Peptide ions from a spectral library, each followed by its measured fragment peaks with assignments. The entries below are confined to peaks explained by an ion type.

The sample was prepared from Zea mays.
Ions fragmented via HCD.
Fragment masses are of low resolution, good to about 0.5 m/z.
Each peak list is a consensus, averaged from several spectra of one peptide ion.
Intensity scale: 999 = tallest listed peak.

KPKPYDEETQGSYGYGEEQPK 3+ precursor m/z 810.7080
- 244.08 : 409 <y2>
- 354.13 : 190 <b3>
- 494.31 : 86 <b8++>
- 501.17 : 185 <y4>
- 628.41 : 93 <b11-H2O++>
- 630.28 : 87 <y5>
- 637.44 : 137 <b11++>
- 687.27 : 678 <y6>
- 688.22 : 253 <y6 13C>
- 850.33 : 238 <y7>
- 858.38 : 124 <b7>
- 872.37 : 170 <b15++>
- 907.34 : 999 <y8>
- 1070.40 : 417 <y9>
- 1088.50 : 143 <b9>
- 1089.47 : 75 <b9 13C>
- 1157.38 : 195 <y10>
- 1158.45 : 114 <y10 13C>
- 1196.52 : 60 <y11-H2O>
- 1198.51 : 49 <b10-H2O>
- 1214.44 : 370 <y11>
- 1215.51 : 327 <y11 13C>
- 1342.56 : 80 <y12>
- 1360.50 : 47 <b12>
Estimated probability: 99%

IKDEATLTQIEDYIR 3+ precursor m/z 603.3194
- 175.10 : 241 <y1>
- 242.24 : 50 <b2>
- 288.31 : 74 <y2>
- 451.36 : 354 <y3>
- 452.37 : 69 <y3 13C>
- 468.38 : 51 <b4-H2O>
- 566.41 : 422 <y4>
- 567.36 : 110 <y4 13C>
- 640.39 : 138 <b6-H2O>
- 658.45 : 204 <b6>
- 677.44 : 104 <y5-H2O>
- 678.44 : 154 <y5-NH3>
- 695.44 : 999 <y5>
- 696.40 : 256 <y5 13C>
- 771.51 : 174 <b7>
- 772.61 : 76 <b7 13C>
- 808.49 : 787 <y6>
- 809.48 : 201 <y6 13C>
- 854.51 : 100 <b8-H2O>
- 872.62 : 62 <b8>
- 918.60 : 50 <y7-H2O>
- 919.52 : 242 <y7-NH3>
- 920.55 : 85 <y7-NH3 13C>
- 936.55 : 233 <y7>
- 937.55 : 92 <y7 13C>
- 982.59 : 50 <b9-H2O>
- 1000.58 : 159 <b9>
- 1001.63 : 51 <b9 13C>
- 1037.59 : 158 <y8>
Estimated probability: 99%

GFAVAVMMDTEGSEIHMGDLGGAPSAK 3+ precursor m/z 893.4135
- 147.15 : 198 <y1>
- 177.13 : 427 <a2>
- 205.12 : 607 <b2>
- 276.21 : 999 <b3>
- 375.26 : 215 <b4>
- 384.32 : 149 <y4-H2O>
- 402.31 : 847 <y4>
- 403.30 : 200 <y4 13C>
- 418.31 : 231 <a5>
- 446.33 : 347 <b5>
- 587.41 : 241 <y7>
- 700.52 : 331 <y8>
- 763.87 : 144 <y16++>
- 815.59 : 491 <y9>
- 828.69 : 166 <y17++>
- 872.53 : 415 <y10>
- 873.53 : 154 <y10 13C>
- 879.15 : 356 <y18++>
- 936.74 : 289 <y19++>
- 1002.24 : 476 <y20++>
- 1003.48 : 508 <y11>
- 1004.61 : 219 <y11 13C>
- 1023.60 : 260 <b10>
- 1058.73 : 184 <y21-H2O++>
- 1067.80 : 572 <y21++>
- 1117.28 : 294 <y22++>
- 1140.62 : 554 <y12>
- 1141.61 : 262 <y12 13C>
- 1152.81 : 343 <y23++>
- 1253.68 : 173 <y13>
- 1526.85 : 171 <y16>
Estimated probability: 99%

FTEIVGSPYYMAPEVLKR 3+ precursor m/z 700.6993
- 135.96 : 599 <imm. Y>
- 157.08 : 125 <y1-H2O>
- 175.11 : 290 <y1>
- 221.16 : 223 <a2>
- 231.12 : 553 <b2-H2O>
- 249.18 : 264 <b2>
- 360.20 : 368 <b3-H2O>
- 378.24 : 264 <b3>
- 424.26 : 207 <y10+++>
- 463.34 : 165 <a4>
- 472.41 : 155 <y8++>
- 515.48 : 125 <y4>
- 684.03 : 701 <y11++>
- 727.68 : 175 <y12++>
- 741.57 : 999 <y6>
- 742.56 : 314 <y6 13C>
- 755.91 : 218 <y13++>
- 805.66 : 262 <y14++>
- 812.56 : 616 <y7>
- 813.58 : 223 <y7 13C>
- 862.21 : 210 <y15++>
- 943.64 : 559 <y8>
- 944.66 : 260 <y8 13C>
- 1106.68 : 433 <y9>
- 1107.69 : 334 <y9 13C>
- 1269.75 : 185 <y10>
- 1366.79 : 362 <y11>
- 1367.80 : 205 <y11 13C>
Estimated probability: 99%